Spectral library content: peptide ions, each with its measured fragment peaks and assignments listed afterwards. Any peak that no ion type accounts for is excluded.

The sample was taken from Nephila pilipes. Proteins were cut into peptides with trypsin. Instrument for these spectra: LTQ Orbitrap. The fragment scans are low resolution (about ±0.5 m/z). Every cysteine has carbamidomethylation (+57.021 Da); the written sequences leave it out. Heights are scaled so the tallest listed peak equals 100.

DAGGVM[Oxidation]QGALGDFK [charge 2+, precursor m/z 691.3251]
294.23 24 y2+
301.11 11 b4+
372.11 8 a5+
382.21 6 b5-H2O+
400.06 19 b5+
409.28 12 y3+
466.27 52 y4+
491.87 14 y9++
529.26 6 b6-H2O+
541.33 12 y10++
547.31 12 b6+
569.64 14 y11++
579.33 28 y5+
598.32 91 y12++
634.06 10 y13++
650.35 13 y6+
657.37 6 b7-H2O+
675.21 23 b7+
682.15 27 prec-H2O++
707.38 36 y7+
708.34 4 y7+ isotope
714.28 5 b8-H2O+
732.18 5 b8+
785.27 14 b9-H2O+
803.24 18 b9+
818.38 6 y8-NH3+
835.38 33 y8+
898.32 16 b10-H2O+
916.30 41 b10+
955.52 4 b11-H2O+
973.24 11 b11+
982.33 100 y9+
983.44 10 y9+ isotope
1081.48 11 y10+
1088.22 31 b12+
1089.39 6 b12+ isotope
1138.36 8 y11+
1217.54 7 b13-H2O+
1235.41 17 b13+
Certainty: very high, 99%

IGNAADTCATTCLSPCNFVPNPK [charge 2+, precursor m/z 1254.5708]
455.21 20 y4+
554.41 4 y5+
701.23 2 y6+
815.54 2 y7+
1058.24 11 b11-H2O+
1072.54 100 y9+
1076.27 6 b11+
1112.69 4 y20++
1159.46 57 y10+
1218.38 3 b12-H2O+
1219.19 3 b12-H2O+ isotope
1236.59 24 b12+
1272.55 10 y11+
1331.42 18 b13-H2O+
1349.53 21 b13+
1418.59 14 b14-H2O+
1419.36 18 b14-NH3+
1432.52 27 y12+
1436.40 28 b14+
1533.65 23 y13+ or b15+
1634.46 9 y14+
1705.60 17 y15+
1865.50 14 y16+
1954.53 9 b18+
1966.80 12 y17+
Certainty: very high, 99%